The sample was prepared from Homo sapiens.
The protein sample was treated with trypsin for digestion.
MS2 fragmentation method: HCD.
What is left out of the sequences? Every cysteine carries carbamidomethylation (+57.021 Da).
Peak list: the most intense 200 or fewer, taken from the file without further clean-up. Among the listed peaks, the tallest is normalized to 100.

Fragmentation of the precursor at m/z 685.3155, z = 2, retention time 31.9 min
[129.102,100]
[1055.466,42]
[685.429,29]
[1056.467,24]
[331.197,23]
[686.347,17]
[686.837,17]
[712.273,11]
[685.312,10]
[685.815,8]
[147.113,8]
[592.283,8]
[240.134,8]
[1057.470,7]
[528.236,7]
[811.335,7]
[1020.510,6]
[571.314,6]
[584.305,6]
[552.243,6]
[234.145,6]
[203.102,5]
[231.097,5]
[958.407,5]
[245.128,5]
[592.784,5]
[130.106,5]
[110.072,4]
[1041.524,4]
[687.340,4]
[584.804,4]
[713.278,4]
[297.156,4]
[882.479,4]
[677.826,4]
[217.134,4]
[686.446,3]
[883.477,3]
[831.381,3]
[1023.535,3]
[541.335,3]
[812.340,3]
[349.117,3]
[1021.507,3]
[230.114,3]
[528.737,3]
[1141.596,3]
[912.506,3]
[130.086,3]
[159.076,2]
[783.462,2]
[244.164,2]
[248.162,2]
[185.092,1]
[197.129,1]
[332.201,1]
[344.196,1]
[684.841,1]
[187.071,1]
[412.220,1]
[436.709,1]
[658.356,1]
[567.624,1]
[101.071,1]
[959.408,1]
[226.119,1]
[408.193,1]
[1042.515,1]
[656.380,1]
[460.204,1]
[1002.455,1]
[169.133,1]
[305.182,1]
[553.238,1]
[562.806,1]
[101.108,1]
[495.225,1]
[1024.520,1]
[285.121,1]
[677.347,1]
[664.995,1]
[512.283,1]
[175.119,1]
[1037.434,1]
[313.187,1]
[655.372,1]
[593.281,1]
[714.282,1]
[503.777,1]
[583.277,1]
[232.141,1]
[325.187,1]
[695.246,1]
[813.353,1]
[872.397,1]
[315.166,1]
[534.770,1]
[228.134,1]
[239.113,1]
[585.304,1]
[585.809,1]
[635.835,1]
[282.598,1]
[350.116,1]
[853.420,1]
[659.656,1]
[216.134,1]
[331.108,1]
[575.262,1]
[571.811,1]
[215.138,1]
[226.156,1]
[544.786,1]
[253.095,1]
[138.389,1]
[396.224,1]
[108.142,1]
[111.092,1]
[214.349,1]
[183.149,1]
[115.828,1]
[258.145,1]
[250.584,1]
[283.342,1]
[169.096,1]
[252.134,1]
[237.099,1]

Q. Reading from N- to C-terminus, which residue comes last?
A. Lysine (K).

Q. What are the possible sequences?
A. GEKPFVCGSCTK
Est. probability: 99%

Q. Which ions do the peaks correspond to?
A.
- y1, 147.113
- y2, 248.162
- y3, 408.193
- y4, 495.225
- y5, 552.243
- y6, 712.273
- y7, 811.335
- y8, 958.407
- y9, 1055.466
- y9^2, 528.236
- y10^2, 592.283
- b2, 187.071
- b3, 315.166
- b4, 412.220
- b6, 658.356
- y1-H2O, 129.102
- y1-NH3, 130.086
- y6-NH3, 695.246
- y10-H2O^2, 583.277
- b3-H2O, 297.156
- a2, 159.076
- prec^2, 685.312
- int. SCT-H2O, 331.108
- int. PFV, 344.196
- int. SCT, 349.117
- imm. K, 101.108
- y1-H2O M+1, 130.106
- y9^2 M+1, 528.737
- y10^2 M+1, 592.784
- y10^2 M+2, 593.281
- prec^2 M+1, 685.815
- y6 M+1, 713.278
- y6 M+2, 714.282
- y7 M+1, 812.340
- y8 M+1, 959.408
- y9 M+1, 1056.467
- y9 M+2, 1057.470

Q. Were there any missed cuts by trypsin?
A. Missed sites: 0.

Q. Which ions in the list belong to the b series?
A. b2, b3, b4 and b6.

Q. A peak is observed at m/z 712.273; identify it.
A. m/z 712.273, ion y6, the last 6 residues (CGSCTK), charge 1+.

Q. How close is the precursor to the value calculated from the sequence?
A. theoretical_mz=685.3156; error=-0.1 ppm.